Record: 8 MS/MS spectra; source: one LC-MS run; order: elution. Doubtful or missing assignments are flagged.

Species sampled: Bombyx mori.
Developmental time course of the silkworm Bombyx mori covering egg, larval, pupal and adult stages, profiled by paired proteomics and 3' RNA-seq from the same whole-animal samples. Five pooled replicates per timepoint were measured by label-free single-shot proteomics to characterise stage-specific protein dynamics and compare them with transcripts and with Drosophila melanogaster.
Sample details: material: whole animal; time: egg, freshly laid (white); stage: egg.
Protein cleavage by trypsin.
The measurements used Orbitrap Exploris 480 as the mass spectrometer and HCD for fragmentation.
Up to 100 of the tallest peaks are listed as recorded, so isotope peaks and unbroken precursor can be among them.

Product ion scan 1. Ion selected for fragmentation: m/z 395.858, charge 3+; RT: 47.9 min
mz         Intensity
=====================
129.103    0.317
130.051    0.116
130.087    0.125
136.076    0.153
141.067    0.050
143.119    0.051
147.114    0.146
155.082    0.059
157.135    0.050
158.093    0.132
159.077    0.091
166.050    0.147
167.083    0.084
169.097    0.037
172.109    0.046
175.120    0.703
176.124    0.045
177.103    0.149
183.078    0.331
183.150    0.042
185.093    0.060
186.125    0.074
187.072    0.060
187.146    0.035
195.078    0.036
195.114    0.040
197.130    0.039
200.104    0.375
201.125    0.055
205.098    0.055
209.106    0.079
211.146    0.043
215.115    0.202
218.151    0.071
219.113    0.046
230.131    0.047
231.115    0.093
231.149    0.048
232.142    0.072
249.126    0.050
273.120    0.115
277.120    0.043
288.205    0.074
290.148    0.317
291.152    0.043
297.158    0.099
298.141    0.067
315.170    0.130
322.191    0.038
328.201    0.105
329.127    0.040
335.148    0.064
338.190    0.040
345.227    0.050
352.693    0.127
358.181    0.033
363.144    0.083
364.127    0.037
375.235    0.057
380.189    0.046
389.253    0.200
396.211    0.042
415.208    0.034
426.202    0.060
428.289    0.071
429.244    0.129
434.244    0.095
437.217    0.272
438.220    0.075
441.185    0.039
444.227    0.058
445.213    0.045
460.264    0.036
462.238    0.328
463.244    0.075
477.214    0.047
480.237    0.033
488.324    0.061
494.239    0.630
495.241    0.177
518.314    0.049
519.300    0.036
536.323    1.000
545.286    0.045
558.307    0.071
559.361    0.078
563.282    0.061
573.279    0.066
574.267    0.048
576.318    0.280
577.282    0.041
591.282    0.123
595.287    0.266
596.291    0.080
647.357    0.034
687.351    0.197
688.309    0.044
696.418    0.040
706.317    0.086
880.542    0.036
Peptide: KGEFETGFDR (secure, 99%)
Taxon: Bombyx mori
Explained peaks:
175.120 → y1
290.148 → y2
437.217 → y3
219.113 → y3^2+
494.239 → y4
595.287 → y5
186.125 → b2
315.170 → b3
462.238 → b4
591.282 → b5
158.093 → y1-NH3
273.120 → y2-NH3
477.214 → y4-NH3
577.282 → y5-H2O
706.317 → y6-H2O
169.097 → b2-NH3
297.158 → b3-H2O
298.141 → b3-NH3
444.227 → b4-H2O
445.213 → b4-NH3
434.244 → a4
176.124 → y1 iso1
291.152 → y2 iso1
438.220 → y3 iso1
463.244 → b4 iso1
495.241 → y4 iso1
596.291 → y5 iso1
Probable co-eluting peptide: VAHALHALSIR, 3+, precursor 396.57. Ions: y2 288.205, y3 375.235, y4 488.324, y5 559.361, y6 696.418, y8 880.542

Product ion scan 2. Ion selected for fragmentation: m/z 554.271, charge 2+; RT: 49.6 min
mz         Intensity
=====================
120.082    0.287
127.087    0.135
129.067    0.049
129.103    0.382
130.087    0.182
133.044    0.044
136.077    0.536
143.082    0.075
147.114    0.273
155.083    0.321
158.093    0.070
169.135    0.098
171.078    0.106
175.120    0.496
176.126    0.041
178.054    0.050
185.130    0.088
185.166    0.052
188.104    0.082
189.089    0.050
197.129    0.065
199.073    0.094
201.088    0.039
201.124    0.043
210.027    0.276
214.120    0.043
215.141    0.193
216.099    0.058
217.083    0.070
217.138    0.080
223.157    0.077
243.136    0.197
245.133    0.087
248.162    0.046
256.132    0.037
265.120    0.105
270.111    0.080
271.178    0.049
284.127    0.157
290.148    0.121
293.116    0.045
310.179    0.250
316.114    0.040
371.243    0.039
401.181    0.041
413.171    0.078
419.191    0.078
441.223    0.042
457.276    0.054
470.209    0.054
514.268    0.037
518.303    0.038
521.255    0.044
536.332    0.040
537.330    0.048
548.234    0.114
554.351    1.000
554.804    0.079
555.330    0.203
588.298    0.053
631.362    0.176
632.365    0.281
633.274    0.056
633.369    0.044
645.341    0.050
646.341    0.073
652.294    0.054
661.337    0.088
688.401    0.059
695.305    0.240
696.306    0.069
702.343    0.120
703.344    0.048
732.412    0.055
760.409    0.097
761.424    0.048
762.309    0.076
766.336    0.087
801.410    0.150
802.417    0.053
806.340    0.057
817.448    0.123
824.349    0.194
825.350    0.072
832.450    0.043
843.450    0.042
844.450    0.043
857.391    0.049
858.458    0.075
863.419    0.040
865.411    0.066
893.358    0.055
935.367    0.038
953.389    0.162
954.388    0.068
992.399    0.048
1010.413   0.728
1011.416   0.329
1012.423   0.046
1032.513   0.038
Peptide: LEVNMQAM(ox)R (favoured, 75%) / LEVNM(ox)QAMR (outside chance, 15%)
Localization is not certain.
Explained peaks (first sequence):
175.120 → y1
521.255 → y4
652.294 → y5
766.336 → y6
865.411 → y7
243.136 → b2
158.093 → y1-NH3
588.298 → y5-CH4SO
702.343 → y6-CH4SO
801.410 → y7-CH4SO
215.141 → a2
176.126 → y1 iso1
703.344 → y6-CH4SO iso1
802.417 → y7-CH4SO iso1

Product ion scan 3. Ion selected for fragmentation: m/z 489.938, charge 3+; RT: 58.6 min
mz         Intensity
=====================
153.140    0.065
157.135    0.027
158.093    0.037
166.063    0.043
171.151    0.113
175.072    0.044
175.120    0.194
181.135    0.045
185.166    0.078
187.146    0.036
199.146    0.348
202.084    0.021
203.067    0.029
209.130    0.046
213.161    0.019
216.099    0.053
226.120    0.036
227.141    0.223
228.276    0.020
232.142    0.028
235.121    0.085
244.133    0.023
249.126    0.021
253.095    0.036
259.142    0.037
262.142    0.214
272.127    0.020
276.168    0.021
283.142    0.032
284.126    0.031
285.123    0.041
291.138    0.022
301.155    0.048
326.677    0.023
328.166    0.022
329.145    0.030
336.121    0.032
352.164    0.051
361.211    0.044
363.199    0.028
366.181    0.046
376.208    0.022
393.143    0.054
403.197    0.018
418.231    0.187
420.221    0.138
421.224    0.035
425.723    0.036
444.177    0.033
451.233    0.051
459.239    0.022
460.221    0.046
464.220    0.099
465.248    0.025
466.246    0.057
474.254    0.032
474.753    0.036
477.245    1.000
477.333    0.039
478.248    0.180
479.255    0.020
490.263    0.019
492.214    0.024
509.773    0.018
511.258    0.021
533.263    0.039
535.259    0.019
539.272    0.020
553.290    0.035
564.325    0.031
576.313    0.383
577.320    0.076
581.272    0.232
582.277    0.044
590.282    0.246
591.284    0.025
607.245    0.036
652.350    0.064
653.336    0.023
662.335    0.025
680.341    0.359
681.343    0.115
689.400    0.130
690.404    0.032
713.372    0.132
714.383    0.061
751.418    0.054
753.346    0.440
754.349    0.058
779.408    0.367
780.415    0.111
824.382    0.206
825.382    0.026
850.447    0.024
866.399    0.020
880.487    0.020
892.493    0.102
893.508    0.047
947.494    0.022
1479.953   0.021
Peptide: SQIHDVVLVGGSTR (secure, 99%)
Explained peaks:
175.120 → y1
276.168 → y2
363.199 → y3
420.221 → y4
477.245 → y5
576.313 → y6
689.400 → y7
216.099 → b2
466.246 → b4
581.272 → b5
291.138 → b5^2+
680.341 → b6
779.408 → b7
892.493 → b8
158.093 → y1-NH3
259.142 → y2-NH3
403.197 → y4-NH3
459.239 → y5-H2O
460.221 → y5-NH3
662.335 → b6-H2O
652.350 → a6
751.418 → a7
171.151 → int VV-CO
185.166 → int VL-CO
199.146 → int VV
202.084 → int GGS
213.161 → int VL
253.095 → int HD
301.155 → int VGGS
352.164 → int HDV
366.181 → int IHD
451.233 → int HDVV
465.248 → int IHDV
421.224 → y4 iso1
478.248 → y5 iso1
479.255 → y5 iso2
577.320 → y6 iso1
582.277 → b5 iso1
681.343 → b6 iso1
690.404 → y7 iso1
780.415 → b7 iso1

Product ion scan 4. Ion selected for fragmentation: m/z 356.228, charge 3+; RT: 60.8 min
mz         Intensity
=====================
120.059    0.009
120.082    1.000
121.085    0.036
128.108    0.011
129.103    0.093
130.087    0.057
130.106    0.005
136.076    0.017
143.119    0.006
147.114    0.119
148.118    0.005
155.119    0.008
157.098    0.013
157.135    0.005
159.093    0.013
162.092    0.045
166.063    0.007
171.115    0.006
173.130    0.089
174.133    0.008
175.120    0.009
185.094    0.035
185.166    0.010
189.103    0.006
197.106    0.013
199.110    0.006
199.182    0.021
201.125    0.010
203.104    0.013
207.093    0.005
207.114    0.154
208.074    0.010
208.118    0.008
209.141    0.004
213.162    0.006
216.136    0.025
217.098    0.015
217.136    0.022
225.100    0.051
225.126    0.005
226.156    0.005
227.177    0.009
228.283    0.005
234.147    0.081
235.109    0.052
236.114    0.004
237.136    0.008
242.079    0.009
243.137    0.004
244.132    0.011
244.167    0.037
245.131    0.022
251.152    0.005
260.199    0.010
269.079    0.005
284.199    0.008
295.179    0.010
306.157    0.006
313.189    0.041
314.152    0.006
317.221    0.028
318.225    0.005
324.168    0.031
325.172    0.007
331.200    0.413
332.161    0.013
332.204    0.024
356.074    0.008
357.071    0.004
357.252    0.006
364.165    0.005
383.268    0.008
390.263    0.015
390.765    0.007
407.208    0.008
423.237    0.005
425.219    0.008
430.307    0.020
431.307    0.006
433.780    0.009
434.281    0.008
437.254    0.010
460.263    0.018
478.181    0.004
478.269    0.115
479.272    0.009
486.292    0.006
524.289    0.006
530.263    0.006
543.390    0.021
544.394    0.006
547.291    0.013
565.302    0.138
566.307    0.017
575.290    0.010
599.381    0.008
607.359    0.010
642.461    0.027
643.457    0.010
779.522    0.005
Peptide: TVSHVIIGLK (probable, 90%)
Taxon: Bombyx mori
Explained peaks:
147.114 → y1
260.199 → y2
317.221 → y3
430.307 → y4
543.390 → y5
642.461 → y6
779.522 → y7
390.263 → y7^2+
433.780 → y8^2+
201.125 → b2
425.219 → b4
524.289 → b5
129.103 → y1-H2O
130.087 → y1-NH3
407.208 → b4-H2O
173.130 → a2
130.106 → y1-H2O iso1
148.118 → y1 iso1
174.133 → a2 iso1
318.225 → y3 iso1
390.765 → y7^2+ iso1
431.307 → y4 iso1
434.281 → y8^2+ iso1
544.394 → y5 iso1

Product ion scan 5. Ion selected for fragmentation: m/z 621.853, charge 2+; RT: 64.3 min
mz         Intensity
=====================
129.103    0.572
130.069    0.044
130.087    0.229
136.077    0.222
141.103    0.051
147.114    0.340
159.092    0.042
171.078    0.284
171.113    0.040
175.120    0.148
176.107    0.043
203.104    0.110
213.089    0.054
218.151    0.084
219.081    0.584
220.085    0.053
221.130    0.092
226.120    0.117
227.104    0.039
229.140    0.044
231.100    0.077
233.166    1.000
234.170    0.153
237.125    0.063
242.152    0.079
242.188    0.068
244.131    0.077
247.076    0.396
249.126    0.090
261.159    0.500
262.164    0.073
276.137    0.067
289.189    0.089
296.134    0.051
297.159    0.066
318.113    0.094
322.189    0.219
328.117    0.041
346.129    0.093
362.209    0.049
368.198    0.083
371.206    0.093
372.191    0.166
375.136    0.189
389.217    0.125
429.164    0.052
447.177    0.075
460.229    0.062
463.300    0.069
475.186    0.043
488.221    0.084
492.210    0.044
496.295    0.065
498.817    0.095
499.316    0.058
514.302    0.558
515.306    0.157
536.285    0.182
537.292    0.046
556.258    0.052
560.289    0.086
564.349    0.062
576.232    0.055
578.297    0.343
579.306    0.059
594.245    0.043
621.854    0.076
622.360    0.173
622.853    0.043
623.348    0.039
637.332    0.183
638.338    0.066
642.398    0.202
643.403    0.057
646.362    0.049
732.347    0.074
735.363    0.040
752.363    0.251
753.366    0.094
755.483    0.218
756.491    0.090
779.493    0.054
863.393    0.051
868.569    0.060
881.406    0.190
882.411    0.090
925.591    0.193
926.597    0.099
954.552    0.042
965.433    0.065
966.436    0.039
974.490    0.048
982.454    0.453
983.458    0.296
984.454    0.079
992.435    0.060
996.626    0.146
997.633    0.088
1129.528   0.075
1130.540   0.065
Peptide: DMAGLLKPQAAK (secure, 99%)
Explained peaks:
147.114 → y1
218.151 → y2
289.189 → y3
514.302 → y5
642.398 → y6
755.483 → y7
868.569 → y8
925.591 → y9
463.300 → y9^2+
996.626 → y10
498.817 → y10^2+
247.076 → b2
318.113 → b3
375.136 → b4
488.221 → b5
129.103 → y1-H2O
130.087 → y1-NH3
219.081 → a2
460.229 → a5
621.854 → prec^2+
242.152 → int AGL
297.159 → int PQA
368.198 → int PQAA
220.085 → a2 iso1
499.316 → y10^2+ iso1
515.306 → y5 iso1
643.403 → y6 iso1
756.491 → y7 iso1
926.597 → y9 iso1
997.633 → y10 iso1
Probable co-eluting peptide: LFTEDTFQNK, 2+, precursor 621.81. Ions: b2 261.159, b3 362.209, y3 389.217, y4 536.285, y5 637.332, y6 752.363, y7 881.406, b8 982.454, y9 1129.528

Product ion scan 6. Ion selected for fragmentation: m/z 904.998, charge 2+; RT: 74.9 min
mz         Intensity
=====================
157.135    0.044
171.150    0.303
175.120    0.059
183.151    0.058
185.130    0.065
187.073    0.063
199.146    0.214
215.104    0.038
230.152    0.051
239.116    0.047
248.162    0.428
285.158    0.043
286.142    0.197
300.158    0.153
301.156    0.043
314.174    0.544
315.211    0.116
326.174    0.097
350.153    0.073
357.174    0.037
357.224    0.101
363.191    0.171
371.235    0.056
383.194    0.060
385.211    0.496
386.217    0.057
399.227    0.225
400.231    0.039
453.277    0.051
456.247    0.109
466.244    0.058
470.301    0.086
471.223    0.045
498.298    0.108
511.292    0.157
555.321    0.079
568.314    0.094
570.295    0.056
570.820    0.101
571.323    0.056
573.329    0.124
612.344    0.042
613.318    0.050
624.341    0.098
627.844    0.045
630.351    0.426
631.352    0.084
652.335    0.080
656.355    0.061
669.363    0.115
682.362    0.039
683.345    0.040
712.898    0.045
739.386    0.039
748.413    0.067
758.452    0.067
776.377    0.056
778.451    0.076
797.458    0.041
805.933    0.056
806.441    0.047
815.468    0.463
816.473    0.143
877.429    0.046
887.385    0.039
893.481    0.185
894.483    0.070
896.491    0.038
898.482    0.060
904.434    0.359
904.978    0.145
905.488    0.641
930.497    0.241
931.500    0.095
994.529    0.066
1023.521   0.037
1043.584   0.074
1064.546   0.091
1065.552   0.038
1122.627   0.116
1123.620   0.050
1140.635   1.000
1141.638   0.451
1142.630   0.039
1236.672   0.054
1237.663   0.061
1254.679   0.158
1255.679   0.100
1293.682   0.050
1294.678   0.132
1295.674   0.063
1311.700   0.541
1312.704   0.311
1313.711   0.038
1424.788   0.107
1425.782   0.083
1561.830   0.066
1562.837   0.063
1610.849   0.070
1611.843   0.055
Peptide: VVDALGNPIDGKGPIDTK (secure, 99%)
Taxon: Bombyx mori
Explained peaks:
248.162 → y2
363.191 → y3
573.329 → y5
630.351 → y6
758.452 → y7
815.468 → y8
930.497 → y9
1043.584 → y10
1140.635 → y11
570.820 → y11^2+
1254.679 → y12
627.844 → y12^2+
1311.700 → y13
656.355 → y13^2+
1424.788 → y14
712.898 → y14^2+
748.413 → y15^2+
1610.849 → y16
805.933 → y16^2+
199.146 → b2
314.174 → b3
385.211 → b4
498.298 → b5
555.321 → b6
669.363 → b7
994.529 → b10
1236.672 → b13
1561.830 → b16
230.152 → y2-H2O
612.344 → y6-H2O
613.318 → y6-NH3
797.458 → y8-H2O
1122.627 → y11-H2O
1237.663 → y12-NH3
1293.682 → y13-H2O
1294.678 → y13-NH3
652.335 → b7-NH3
171.150 → a2
470.301 → a5
896.491 → prec-NH3^2+
157.135 → int AL-CO
185.130 → int AL
187.073 → int DA
215.104 → int VD
285.158 → int LGN
286.142 → int VDA
300.158 → int DAL
326.174 → int PID
383.194 → int PIDG
399.227 → int VDAL
511.292 → int PIDGK
568.314 → int PIDGKG
386.217 → b4 iso1
400.231 → int VDAL iso1
571.323 → y11^2+ iso1
631.352 → y6 iso1
806.441 → y16^2+ iso1
816.473 → y8 iso1
931.500 → y9 iso1
1141.638 → y11 iso1
1255.679 → y12 iso1
1295.674 → y13-NH3 iso1
1312.704 → y13 iso1
1313.711 → y13 iso2
1425.782 → y14 iso1
1562.837 → b16 iso1
1611.843 → y16 iso1

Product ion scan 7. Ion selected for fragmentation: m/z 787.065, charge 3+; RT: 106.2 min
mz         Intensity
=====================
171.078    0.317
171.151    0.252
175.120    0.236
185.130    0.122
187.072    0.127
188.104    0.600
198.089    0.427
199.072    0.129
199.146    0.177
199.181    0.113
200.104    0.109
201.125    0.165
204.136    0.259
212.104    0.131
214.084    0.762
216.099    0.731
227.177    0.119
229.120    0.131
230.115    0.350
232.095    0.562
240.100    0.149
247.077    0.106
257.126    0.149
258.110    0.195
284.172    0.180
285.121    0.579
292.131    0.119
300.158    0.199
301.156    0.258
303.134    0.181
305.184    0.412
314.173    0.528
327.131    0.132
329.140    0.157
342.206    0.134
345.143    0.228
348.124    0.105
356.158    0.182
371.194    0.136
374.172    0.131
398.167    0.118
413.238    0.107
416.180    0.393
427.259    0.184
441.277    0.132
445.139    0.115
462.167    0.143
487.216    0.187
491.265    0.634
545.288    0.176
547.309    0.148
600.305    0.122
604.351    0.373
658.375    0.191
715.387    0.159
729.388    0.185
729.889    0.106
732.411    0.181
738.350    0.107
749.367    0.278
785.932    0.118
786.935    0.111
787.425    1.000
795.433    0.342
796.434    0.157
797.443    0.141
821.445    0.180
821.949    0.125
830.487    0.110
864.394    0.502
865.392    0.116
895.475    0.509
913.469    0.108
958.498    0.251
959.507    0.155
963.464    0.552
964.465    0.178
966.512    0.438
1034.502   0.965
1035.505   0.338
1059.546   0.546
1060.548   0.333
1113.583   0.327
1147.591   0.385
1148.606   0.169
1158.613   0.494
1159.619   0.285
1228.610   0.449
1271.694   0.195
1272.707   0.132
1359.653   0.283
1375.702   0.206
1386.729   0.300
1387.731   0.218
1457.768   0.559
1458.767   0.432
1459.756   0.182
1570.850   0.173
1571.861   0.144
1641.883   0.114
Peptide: SGSAADTQAIADIVTYHLNFHK (secure, 99%)
Taxon: Bombyx mori
Explained peaks:
284.172 → y2
545.288 → y4
658.375 → y5
795.433 → y6
958.498 → y7
1059.546 → y8
1158.613 → y9
1271.694 → y10
1386.729 → y11
1457.768 → y12
729.388 → y12^2+
1570.850 → y13
1641.883 → y14
821.445 → y14^2+
232.095 → b3
303.134 → b4
374.172 → b5
214.084 → b3-H2O
285.121 → b4-H2O
356.158 → b5-H2O
198.089 → int GSA-H2O
212.104 → int SAA-H2O
216.099 → int GSA
230.115 → int SAA
258.110 → int AAD
300.158 → int IAD
301.156 → int TQA
327.131 → int DTQ-H2O
345.143 → int DTQ
371.194 → int AIAD
416.180 → int ADTQ
729.889 → y12^2+ iso1
796.434 → y6 iso1
797.443 → y6 iso2
821.949 → y14^2+ iso1
959.507 → y7 iso1
1060.548 → y8 iso1
1159.619 → y9 iso1
1272.707 → y10 iso1
1387.731 → y11 iso1
1458.767 → y12 iso1
1571.861 → y13 iso1
Probable co-eluting peptide: VVDLLAVDSDIVC(cam)R, 2+, precursor 787.42. Ions: y1 175.120, b2 199.146, b3 314.173, b4 427.259, y4 547.309, y6 749.367, y7 864.394, y8 963.464, y9 1034.502, y10 1147.591, y12 1375.702

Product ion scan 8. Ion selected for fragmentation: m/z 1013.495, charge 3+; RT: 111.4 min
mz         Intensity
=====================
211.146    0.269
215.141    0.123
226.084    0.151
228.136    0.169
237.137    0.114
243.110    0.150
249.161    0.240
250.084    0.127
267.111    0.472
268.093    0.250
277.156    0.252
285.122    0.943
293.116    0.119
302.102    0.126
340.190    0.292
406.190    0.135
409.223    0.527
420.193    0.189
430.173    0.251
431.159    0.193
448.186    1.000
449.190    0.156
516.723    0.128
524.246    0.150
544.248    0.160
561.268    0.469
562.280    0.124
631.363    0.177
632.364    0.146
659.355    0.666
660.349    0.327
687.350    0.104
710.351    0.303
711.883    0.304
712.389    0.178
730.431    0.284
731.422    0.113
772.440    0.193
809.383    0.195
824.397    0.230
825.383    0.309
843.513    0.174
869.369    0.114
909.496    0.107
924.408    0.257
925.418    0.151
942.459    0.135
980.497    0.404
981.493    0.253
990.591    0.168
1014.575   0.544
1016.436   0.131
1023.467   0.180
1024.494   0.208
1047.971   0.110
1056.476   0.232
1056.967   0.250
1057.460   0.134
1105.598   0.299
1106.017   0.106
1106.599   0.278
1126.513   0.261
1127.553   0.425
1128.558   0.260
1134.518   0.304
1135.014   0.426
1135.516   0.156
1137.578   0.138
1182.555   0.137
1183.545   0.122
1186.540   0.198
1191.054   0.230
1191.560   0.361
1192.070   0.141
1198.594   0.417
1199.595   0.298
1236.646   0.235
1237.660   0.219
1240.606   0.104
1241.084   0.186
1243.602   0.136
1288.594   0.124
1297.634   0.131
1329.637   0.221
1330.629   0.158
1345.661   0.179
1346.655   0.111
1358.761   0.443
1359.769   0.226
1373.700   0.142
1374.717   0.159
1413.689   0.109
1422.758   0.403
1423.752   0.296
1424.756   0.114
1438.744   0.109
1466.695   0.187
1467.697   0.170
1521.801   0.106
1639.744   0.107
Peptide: ITPLEFEKDDDTNFHMDFIVAASNLR (probable, 90%)
Taxon: Bombyx mori
Explained peaks:
631.363 → y6
730.431 → y7
843.513 → y8
990.591 → y9
1105.598 → y10
1236.646 → y11
1373.700 → y12
687.350 → y12^2+
215.141 → b2
809.383 → y14-NH3^2+
824.397 → b14-H2O^2+
1016.436 → b17-NH3^2+
632.364 → y6 iso1
1106.599 → y10 iso1
1237.660 → y11 iso1